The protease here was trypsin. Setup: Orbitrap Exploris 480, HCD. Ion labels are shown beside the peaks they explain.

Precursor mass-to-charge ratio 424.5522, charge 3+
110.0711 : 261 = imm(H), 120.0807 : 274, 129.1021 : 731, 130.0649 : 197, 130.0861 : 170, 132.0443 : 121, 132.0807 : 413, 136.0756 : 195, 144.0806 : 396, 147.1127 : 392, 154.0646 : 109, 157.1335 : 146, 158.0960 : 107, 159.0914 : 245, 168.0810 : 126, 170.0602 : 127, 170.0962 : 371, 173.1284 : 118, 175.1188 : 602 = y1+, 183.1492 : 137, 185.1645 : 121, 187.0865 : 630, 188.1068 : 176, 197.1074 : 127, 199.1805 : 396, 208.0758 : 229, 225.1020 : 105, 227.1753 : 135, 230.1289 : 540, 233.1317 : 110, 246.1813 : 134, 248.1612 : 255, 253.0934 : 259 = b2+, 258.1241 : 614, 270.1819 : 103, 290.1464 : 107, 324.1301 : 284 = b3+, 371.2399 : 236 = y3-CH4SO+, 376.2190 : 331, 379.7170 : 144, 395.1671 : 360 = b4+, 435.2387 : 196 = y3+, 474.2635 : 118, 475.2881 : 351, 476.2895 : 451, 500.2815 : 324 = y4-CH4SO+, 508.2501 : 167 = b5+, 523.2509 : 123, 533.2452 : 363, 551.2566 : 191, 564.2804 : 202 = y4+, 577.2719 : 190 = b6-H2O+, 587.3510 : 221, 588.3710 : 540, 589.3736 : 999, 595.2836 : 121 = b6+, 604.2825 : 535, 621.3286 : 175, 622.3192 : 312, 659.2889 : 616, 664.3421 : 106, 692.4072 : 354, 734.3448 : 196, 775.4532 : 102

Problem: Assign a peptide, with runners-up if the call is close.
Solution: DHAAISLELM[+15.9949]R (near certain, 99%)

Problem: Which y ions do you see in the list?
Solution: y1, y3 and y4.